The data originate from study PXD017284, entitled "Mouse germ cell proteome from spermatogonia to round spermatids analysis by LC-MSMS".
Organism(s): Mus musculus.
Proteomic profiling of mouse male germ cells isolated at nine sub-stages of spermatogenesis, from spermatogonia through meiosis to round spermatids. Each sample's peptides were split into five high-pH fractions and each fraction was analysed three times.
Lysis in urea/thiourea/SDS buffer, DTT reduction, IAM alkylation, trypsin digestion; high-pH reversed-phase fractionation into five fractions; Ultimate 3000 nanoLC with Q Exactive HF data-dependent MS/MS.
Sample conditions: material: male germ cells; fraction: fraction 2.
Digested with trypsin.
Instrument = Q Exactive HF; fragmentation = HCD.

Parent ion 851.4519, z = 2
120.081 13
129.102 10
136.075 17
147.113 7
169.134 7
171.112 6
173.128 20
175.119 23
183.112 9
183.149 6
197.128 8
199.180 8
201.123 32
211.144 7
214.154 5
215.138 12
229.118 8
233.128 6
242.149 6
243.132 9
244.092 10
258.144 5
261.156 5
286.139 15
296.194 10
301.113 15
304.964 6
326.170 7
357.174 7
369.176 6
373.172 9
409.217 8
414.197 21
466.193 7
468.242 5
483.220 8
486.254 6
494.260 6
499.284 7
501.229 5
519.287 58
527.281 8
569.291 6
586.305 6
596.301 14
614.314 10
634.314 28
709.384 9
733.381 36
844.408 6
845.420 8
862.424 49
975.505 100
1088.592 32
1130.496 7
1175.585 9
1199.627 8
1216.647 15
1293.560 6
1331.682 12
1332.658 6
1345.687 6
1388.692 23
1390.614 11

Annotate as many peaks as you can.
y1 +R 175.12
y5 519.29
y6 +N[Deamidated] 634.31
y7 +V 733.38
y8 +E 862.42
y9 +L 975.51
y10 +I 1088.59
y11 +Q 1216.65
y12 +D 1331.68
y13 +G 1388.69
b2 +LS 201.12
b5 +LGD 486.25
b6 +Q 614.31
y8-H2O 844.41
y11-NH3 1199.63
b2-H2O 183.11
b3-H2O 296.19
b5-H2O 468.24
b6-H2O 596.30
b7-H2O 709.38
a2 173.13
internal LG 171.11
internal QI-CO 214.15
internal LE-CO 215.14
internal EV 229.12
internal QI 242.15
internal LE 243.13
internal DQ 244.09
internal SLG 258.14
internal LGD 286.14
internal GDQ 301.11
internal DQI 357.17
internal SLGD 373.17
internal LGDQ 414.20

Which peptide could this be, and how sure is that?
1. LSLGDQILEVN[Deamidated]GSSLR (confident, 99%)

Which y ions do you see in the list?
y1, y5, y6, y7, y8, y9, y10, y11, y12 and y13.

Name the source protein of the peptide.
Ras-associating and dilute domain-containing protein (Radil, Q69Z89), residues 1044 to 1059.

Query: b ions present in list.
b2, b5 and b6.

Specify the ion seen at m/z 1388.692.
It is y13 at m/z 1388.692: the last 13 residues (GDQILEVNGSSLR), charge 1+.